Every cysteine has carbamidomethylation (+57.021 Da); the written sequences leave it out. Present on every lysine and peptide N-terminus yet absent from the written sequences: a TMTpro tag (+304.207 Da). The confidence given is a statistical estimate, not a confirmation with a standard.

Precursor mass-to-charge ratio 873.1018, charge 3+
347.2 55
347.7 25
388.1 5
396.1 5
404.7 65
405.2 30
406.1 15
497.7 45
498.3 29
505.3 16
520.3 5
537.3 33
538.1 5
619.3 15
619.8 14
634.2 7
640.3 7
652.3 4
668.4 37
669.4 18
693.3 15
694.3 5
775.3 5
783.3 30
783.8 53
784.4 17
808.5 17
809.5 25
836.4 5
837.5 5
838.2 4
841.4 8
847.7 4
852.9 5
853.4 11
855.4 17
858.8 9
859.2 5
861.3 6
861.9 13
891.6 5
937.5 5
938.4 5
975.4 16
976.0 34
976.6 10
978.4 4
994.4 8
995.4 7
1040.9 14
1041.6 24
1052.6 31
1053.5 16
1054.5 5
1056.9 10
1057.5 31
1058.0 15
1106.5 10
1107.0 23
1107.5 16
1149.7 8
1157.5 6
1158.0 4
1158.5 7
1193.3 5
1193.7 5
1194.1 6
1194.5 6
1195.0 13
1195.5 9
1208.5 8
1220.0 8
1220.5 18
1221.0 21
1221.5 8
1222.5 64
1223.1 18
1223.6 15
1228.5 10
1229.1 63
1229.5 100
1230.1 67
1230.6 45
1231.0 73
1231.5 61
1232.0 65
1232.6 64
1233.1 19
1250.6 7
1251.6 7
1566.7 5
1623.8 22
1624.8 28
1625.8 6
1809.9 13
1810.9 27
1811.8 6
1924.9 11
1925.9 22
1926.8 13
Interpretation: TVYPATDNALSADADDRPHQR
Estimated probability: 99%
Modifications: only the fixed ones; Mass error: -0.7 ppm; Matched intensity: 36%; Bonds covered: 14 of 20; From protein: Siderophore biosynthesis non-ribosomal peptide synthetase modules (KY5_3423, A0A291Q9R1); Residues: 1136-1156; Precursor neutral mass: 2616.284 Da; Order taken from the database: P4-A5, N8-A9, S11-D13, A14-D15, P18-H19
Fragment ions:
404.7: y6(2+)
1222.5: b20(2+)
347.2: y5(2+)
783.8: y14(2+)
497.7: y8(2+)
668.4: b3
537.3: y4
1057.5: y19(2+)
1052.6: b7
1107.0: y20(2+)
1623.8: b13
669.4: b3 M+1
1220.5: b9-NH3
808.5: y6
975.4: y18(2+)
505.3: b2
1053.5: b7 M+1
619.3: b9(2+)
693.3: y5
1040.9: b17(2+)
1809.9: b15
1924.9: b16
841.4: y15(2+)
994.4: y8
634.2: y11(2+)
640.3: a3
1250.6: y11-NH3
538.1: y4 M+1
520.3: y4-NH3
937.5: b6
694.3: y5 M+1
836.4: b5
891.6: y16(2+)
1158.0: b19(2+)

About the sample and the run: The origin of the sample is Streptomyces formicae. Recorded for this sample: material: whole-cell biomass; medium: SFM agar; time: 5 days growth. Enzyme: trypsin. The measurements used Orbitrap Eclipse as the mass spectrometer and CID for fragmentation. Low-resolution MS/MS; allow 0.5 m/z on fragment masses.